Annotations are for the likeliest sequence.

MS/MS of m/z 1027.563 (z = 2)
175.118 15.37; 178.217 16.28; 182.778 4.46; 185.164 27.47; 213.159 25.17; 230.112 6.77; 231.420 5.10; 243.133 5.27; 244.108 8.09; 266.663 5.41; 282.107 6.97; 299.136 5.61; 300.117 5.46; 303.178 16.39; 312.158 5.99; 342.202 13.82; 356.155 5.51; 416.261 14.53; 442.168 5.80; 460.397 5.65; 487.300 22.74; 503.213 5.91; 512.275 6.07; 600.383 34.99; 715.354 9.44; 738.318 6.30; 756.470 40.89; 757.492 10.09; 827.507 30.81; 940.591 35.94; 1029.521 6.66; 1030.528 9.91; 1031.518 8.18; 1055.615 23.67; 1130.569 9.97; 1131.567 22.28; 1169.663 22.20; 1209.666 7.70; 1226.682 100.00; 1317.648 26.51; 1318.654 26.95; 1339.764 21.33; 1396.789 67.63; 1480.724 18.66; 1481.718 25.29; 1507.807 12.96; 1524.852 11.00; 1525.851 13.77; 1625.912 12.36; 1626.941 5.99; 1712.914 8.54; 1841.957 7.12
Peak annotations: 175.118: y1+; 303.178: y2+; 416.261: y3+; 487.300: y4+; 600.383: y5+; 756.470: y7+; 827.507: y8+; 940.591: y9+; 1055.615: y10+; 1169.663: y11+; 1226.682: y12+; 1339.764: y13+; 1396.789: y14+; 1524.852: y15+; 1625.912: y16+; 1712.914: y17+; 1841.957: y18+; 213.159: b2+; 342.202: b3+; 715.354: b7+; 1209.666: y12-NH3+; 1507.807: y15-NH3+; 512.275: b5-H2O+; 185.164: a2+; 230.112: int. TQ; 243.133: int. IE; 1525.851: y15+ iso1
Best candidate: VIESTQGLGNDLAGVLALQR - 99%
Mods: none; Calculated mass: 2053.1168 Da; Intensity explained: 70%; Cleavages seen: 17 of 19; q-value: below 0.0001; Source protein: Spectrin beta chain, non-erythrocytic 2 (SPTBN2, O15020); Organism: Homo sapiens; Observed mass: 2053.111 Da; Stretches of unproven order: V1-I2, G14-V15

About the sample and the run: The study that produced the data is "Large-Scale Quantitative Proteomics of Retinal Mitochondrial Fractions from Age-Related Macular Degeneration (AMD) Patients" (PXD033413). Sample: Homo sapiens. Recorded for this sample: material: retinal pigment epithelium, organelle-enriched fraction; clinical group: no AMD (Minnesota Grading System stage 1). The digesting enzyme was trypsin. Mass spectrometer: Orbitrap Fusion Lumos.